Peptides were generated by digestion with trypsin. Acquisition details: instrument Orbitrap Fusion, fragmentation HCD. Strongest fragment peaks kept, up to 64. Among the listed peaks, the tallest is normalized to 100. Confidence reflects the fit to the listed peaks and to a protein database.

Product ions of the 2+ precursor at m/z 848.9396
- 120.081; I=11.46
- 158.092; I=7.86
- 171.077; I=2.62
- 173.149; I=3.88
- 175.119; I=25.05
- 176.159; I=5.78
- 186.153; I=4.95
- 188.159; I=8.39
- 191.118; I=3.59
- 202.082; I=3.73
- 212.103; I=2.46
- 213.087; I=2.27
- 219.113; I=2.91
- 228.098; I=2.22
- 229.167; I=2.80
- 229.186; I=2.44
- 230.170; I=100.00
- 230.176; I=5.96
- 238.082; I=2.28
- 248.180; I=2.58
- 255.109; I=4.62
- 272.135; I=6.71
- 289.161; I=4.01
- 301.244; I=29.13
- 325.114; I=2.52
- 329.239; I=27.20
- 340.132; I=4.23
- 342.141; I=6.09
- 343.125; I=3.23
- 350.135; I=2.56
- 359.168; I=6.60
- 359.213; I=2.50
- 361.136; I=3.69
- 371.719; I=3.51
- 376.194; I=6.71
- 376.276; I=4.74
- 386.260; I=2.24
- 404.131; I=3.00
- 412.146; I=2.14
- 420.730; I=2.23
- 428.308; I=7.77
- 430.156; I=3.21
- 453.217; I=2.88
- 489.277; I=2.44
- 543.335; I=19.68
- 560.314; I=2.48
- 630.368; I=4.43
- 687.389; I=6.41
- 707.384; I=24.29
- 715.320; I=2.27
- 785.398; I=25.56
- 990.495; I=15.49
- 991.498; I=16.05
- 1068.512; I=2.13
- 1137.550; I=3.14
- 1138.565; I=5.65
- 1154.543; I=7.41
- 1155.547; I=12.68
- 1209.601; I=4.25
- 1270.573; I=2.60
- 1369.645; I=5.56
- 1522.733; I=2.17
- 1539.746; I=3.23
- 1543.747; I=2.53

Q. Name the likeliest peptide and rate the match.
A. [TMT6plex]-VVDSGTSDFAISNR
Estimated confidence: 99%

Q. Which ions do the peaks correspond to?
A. 230.170 is tag ion; 301.244 is a1; 329.239 is b1; 175.119 is y1; 707.384 is y6; 543.335 is b3; 991.498 is b8 iso1; 990.495 is b8; 120.081 is immonium F; 158.092 is y1-NH3; 428.308 is b2; 1154.543 is y11; 272.135 is y2-NH3; 376.194 is y3; 359.168 is y3-NH3; 687.389 is b5; 630.368 is b4; 289.161 is y2; 202.082 is internal SN; 361.136 is internal DSGT; 191.118 is internal FA-CO; 219.113 is internal FA; 350.135 is internal SDF; 560.314 is y5; 489.277 is y4

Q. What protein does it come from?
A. Alpha-mannosidase (Man2a2, A0A0G2JWG1), residues 755 to 768.

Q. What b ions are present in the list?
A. b1, b2, b3, b4, b5 and b8.

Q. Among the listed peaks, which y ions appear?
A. y1, y2, y3, y4, y5, y6 and y11.